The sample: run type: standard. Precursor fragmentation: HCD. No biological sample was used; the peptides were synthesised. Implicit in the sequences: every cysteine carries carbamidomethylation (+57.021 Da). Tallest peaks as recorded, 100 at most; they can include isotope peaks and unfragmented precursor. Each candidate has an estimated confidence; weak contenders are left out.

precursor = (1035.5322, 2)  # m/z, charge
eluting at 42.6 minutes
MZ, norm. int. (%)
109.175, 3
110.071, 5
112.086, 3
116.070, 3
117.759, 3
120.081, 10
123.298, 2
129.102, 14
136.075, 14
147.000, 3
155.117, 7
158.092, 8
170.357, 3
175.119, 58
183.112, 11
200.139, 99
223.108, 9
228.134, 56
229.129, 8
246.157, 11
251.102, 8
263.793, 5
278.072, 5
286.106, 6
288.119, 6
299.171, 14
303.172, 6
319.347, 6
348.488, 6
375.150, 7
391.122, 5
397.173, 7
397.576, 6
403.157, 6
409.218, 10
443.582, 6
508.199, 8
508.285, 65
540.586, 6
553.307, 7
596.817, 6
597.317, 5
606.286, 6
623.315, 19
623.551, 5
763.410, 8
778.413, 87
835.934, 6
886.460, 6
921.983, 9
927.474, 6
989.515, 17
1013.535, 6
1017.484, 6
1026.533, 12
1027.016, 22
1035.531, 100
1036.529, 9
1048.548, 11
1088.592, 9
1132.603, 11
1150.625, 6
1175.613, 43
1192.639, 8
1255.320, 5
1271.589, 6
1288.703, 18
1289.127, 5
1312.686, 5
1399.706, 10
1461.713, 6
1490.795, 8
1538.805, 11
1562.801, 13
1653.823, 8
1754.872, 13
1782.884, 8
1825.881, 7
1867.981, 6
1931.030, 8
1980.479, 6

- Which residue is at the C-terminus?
  R, arginine.

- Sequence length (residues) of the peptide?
  18 residues in total.

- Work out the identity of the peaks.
  175.12 -> y1 +R; 246.16 -> y2 +A; 409.22 -> y3 +Y; 508.29 -> y4 +V; 623.32 -> y5 +D; 553.31 -> y9++; 1192.64 -> y10 +S; 596.82 -> y10++; 778.41 -> y13++ +SYI; 835.93 -> y14++ +D; 886.46 -> y15++ +T; 921.98 -> y16++ +A; 228.13 -> b2 +NI; 299.17 -> b3 +A; 1562.80 -> b14; 158.09 -> y1-NH3; 229.13 -> y2-NH3; 606.29 -> y5-NH3; 989.52 -> y8-NH3; 1088.59 -> y9-NH3; 1175.61 -> y10-NH3; 1288.70 -> y11-NH3; 1538.81 -> y13-NH3; 1653.82 -> y14-NH3; 1754.87 -> y15-NH3; 1825.88 -> y16-NH3; 200.14 -> a2; 1026.53 -> precursor-H2O++; 1027.02 -> precursor-NH3++; 1035.53 -> precursor++; 223.11 -> int SY-CO; 251.10 -> int SY; 288.12 -> int ATD; 375.15 -> int ATDS; 112.09 -> R-NH3 immonium; 136.08 -> Y immonium; 597.32 -> y10++ iso1

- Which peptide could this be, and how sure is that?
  {"NIATDSYISVNLRDVYAR": "almost certain"}

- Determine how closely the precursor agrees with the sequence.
  The m/z should be 1035.5344 in theory, so the error is -2.1 ppm.